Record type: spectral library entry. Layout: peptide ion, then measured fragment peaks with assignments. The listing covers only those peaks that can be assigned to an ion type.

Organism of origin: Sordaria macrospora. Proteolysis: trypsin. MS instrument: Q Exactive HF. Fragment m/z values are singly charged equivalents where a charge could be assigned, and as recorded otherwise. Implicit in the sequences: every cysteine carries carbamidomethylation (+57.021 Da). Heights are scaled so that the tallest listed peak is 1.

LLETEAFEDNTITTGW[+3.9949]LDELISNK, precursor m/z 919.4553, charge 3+
picco 199.181: 0.969 (a2)
picco 203.103: 0.127 (int(TT))
picco 213.088: 0.123 (int(ET-H2O))
picco 215.140: 0.091 (int(TI))
picco 227.176: 0.638 (b2)
picco 231.098: 0.114 (int(ET))
picco 243.134: 0.126 (int(LE))
picco 244.130: 0.058 (y2-NH3)
picco 245.078: 0.083 (int(ED))
picco 248.104: 0.095 (int(GW[+3.9949]))
picco 261.156: 0.231 (y2)
picco 277.119: 0.091 (int(FE))
picco 302.134: 0.128 (int(TEA))
picco 326.172: 0.094 (int(LET-H2O))
picco 344.183: 0.085 (int(LET))
picco 348.189: 1.000 (y3)
picco 349.151: 0.114 (int(TGW[+3.9949]))
picco 356.219: 0.185 (b3)
picco 358.162: 0.173 (int(LDE))
picco 439.256: 0.073 (b4-H2O)
picco 450.200: 0.072 (int(TTGW[+3.9949]))
picco 457.268: 0.097 (b4)
picco 461.275: 0.367 (y4)
picco 471.247: 0.092 (int(LDEL))
picco 473.227: 0.066 (int(LETE))
picco 568.299: 0.089 (b5-H2O)
picco 574.358: 0.186 (y5)
picco 586.310: 0.104 (b5)
picco 639.341: 0.084 (b6-H2O)
picco 657.356: 0.147 (b6)
picco 703.406: 0.203 (y6)
picco 786.409: 0.063 (b7-H2O)
picco 804.422: 0.080 (b7)
picco 818.426: 0.460 (y7)
picco 931.509: 0.385 (y8)
picco 933.467: 0.087 (b8)
picco 1048.489: 0.061 (b9)
picco 1121.584: 0.163 (y9)
picco 1178.607: 0.458 (y10)
picco 1245.574: 0.167 (b11-H2O)
picco 1263.572: 0.118 (b11)
picco 1279.654: 0.240 (y11)
picco 1380.702: 0.487 (y12)
Assignment confidence: 90%